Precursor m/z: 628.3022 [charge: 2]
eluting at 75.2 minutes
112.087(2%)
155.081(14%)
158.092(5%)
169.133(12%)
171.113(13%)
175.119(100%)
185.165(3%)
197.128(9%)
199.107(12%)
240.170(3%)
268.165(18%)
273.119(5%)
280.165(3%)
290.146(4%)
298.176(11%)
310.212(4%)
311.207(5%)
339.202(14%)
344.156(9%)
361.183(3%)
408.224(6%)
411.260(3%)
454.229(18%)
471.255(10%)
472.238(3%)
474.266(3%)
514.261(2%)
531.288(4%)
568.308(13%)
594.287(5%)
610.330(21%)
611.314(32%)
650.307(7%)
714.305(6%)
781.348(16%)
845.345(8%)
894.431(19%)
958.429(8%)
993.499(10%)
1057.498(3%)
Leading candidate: TPVLMNFM[+15.9949]MR
Confidence: 0.50
Could also be: TPVLMNFMM[+15.9949]R (0.45)
These differ only in where the modification sits.
Source protein: Growth hormone-inducible transmembrane protein (GHITM, Q9H3K2) | Location: 148-157 | Organism: Homo sapiens | Neutral mass: 1254.590 Da
Fragment ions for the leading candidate: 175.119: y1 | 714.305: y5 | 845.345: y6 | 958.429: y7 | 1057.498: y8 | 199.107: b2 | 298.176: b3 | 411.260: b4 | 158.092: y1-NH3 | 650.307: y5-CH4SO | 781.348: y6-CH4SO | 894.431: y7-CH4SO | 993.499: y8-CH4SO | 280.165: b3-H2O | 171.113: a2 | 310.212: int PVL | 112.087: imm(R-NH3)

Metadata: The sample analysed here came from Homo sapiens. Sample details: clinical group: histologically normal; time: adult; material: rectum; extract: basic reversed-phase peptide fractionation; method: basic reversed-phase fractionation, LTQ Orbitrap Elite; fraction: 12. Digest: trypsin. Fragmented by HCD.